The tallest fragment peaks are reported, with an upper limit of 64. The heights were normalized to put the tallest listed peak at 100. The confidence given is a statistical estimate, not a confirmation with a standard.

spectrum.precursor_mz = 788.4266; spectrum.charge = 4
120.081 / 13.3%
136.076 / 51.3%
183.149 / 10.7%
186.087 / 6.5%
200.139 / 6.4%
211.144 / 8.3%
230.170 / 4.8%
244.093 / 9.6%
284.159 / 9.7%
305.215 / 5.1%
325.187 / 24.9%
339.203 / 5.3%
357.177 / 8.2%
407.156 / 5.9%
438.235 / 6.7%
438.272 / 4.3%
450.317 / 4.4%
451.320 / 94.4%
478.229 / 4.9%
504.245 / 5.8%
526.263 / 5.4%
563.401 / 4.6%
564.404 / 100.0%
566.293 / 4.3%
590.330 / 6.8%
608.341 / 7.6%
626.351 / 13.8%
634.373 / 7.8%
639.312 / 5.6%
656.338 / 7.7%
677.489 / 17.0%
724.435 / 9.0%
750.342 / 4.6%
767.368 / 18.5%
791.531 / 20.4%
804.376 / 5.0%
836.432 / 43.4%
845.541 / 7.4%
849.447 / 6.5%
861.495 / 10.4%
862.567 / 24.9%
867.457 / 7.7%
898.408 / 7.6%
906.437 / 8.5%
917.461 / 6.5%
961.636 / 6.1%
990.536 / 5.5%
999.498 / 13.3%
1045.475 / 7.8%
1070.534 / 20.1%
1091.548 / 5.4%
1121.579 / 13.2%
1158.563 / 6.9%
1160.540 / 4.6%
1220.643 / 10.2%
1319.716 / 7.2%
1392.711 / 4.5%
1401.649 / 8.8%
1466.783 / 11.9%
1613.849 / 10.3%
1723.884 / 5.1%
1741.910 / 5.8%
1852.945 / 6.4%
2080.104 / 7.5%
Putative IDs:
- ISTPLNPGSPVSNQMFIQDYVANLLK[TMTpro] | 90%
Mods: a TMTpro tag on K26; Chemical formula: C136[13C]7H229N33[15N]2O42S; Matched intensity: 61%; Order not fixed by the main ion series: I1-N6, P7-S9, P10-Q14, M15-Y20
Fragment ions: 451.320 y1+, 564.404 y2+, 677.489 y3+, 791.531 y4+, 862.567 y5+, 961.636 y6+, 626.351 b6+, 867.457 b9+, 1392.711 b14+, 845.541 y5-NH3+, 1466.783 y24-H2O++, 284.159 b3-H2O+, 608.341 b6-H2O+, 849.447 b9-H2O+, 183.149 int PL-CO, 186.087 int AN, 211.144 int PL, 244.093 int QD, 325.187 int PLN, 357.177 int IQD, 407.156 int QDY, 438.235 int PGSPV, 504.245 int FIQD, 526.263 int PVSNQ, 566.293 int PLNPGS, 120.081 Imm-F, 136.076 Imm-Y, 305.215 tag ion

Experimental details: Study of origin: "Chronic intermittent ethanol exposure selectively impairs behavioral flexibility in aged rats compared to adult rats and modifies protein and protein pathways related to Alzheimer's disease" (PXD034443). The sample analysed here came from Rattus norvegicus. Conditions of this sample: material: hippocampus; time: young adult (8 weeks old at start); tmt mix: ethanol gavage and water gavage rats; fraction: 12. Protein digestion was performed with trypsin. Spectra from Q Exactive HF.